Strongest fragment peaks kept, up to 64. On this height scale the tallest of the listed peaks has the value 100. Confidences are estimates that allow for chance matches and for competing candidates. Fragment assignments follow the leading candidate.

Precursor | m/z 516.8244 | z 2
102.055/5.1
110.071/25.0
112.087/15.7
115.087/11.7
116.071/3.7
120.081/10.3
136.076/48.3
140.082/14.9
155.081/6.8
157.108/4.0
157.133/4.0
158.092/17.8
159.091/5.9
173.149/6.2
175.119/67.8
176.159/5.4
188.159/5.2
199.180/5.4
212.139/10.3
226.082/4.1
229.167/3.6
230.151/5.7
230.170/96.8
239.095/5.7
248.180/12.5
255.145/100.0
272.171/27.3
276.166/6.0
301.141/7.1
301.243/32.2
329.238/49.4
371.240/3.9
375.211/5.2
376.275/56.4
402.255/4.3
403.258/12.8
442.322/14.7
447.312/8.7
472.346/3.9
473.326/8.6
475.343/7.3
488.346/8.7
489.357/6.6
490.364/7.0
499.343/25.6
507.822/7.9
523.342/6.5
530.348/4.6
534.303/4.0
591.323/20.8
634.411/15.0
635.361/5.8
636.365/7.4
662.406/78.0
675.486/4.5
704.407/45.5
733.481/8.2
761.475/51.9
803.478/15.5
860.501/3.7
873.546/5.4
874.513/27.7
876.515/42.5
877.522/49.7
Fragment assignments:
- 175.12: y1 +R
- 272.17: y2 +P
- 371.24: y3 +V
- 534.30: y4 +Y
- 591.32: y5 +G
- 704.41: y6 +L
- 329.24: b1 +(+229.16)-V
- 442.32: b2 +L
- 499.34: b3 +G
- 662.41: b4 +Y
- 761.48: b5 +V
- 157.11: y1-H2O
- 158.09: y1-NH3
- 255.15: y2-NH3
- 301.24: a1
- 634.41: a4
- 733.48: a5
- 507.82: prec-H2O^2
- 112.09: immonium R-NH3
- 136.08: immonium Y
- 230.17: whole tag
Peptide candidates: {"(+229.16)-VLGYVPR": "almost certain, 99%"}
Modifications: a TMT 6/10/11-plex tag on the N-terminus
Theoretical neutral mass: 1031.6331 Da
Observed mass: 1031.634 Da

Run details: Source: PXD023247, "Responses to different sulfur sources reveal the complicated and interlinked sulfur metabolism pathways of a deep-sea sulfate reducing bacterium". The sample derives from Oceanidesulfovibrio marinus. Experimental condition: run type: fraction series; strain: CS1; material: cells. The enzyme used for digestion was trypsin. Fragment spectra were generated by HCD and measured on Q Exactive Plus.